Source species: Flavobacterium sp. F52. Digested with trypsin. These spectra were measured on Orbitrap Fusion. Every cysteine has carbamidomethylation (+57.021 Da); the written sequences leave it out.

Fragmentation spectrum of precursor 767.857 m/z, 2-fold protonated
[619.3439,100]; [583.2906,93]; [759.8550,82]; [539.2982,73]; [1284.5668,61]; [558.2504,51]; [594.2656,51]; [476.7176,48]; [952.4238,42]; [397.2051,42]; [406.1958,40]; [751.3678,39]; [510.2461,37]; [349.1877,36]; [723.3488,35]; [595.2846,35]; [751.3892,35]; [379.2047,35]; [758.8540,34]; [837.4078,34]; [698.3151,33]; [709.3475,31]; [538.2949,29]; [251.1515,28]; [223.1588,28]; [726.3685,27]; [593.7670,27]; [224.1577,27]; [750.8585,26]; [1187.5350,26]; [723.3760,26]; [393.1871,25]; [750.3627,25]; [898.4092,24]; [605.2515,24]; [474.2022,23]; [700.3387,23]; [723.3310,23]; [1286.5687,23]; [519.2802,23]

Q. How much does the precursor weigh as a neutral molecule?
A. By the relation M = (m/z − 1.00728) × 2, M is 1533.699 Da.

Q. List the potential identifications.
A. HLGAMQAQDYAMAK
Confidence: confident, 99%

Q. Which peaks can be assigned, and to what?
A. 223.16 -> a2 | 251.15 -> b2 | 349.19 -> y3 | 379.20 -> b4 | 476.72 -> b9²⁺ | 510.25 -> b5 | 558.25 -> b10²⁺ | 583.29 -> y5 | 593.77 -> b11²⁺ | 698.32 -> y6 | 709.35 -> b7 | 758.85 -> precursor-H2O²⁺ | 837.41 -> b8 | 952.42 -> b9 | 1284.57 -> y12

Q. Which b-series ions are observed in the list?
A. b2, b4, b5, b7, b8, b9, b10 and b11.

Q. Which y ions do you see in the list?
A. y3, y5, y6 and y12.

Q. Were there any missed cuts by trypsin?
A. Count: 0.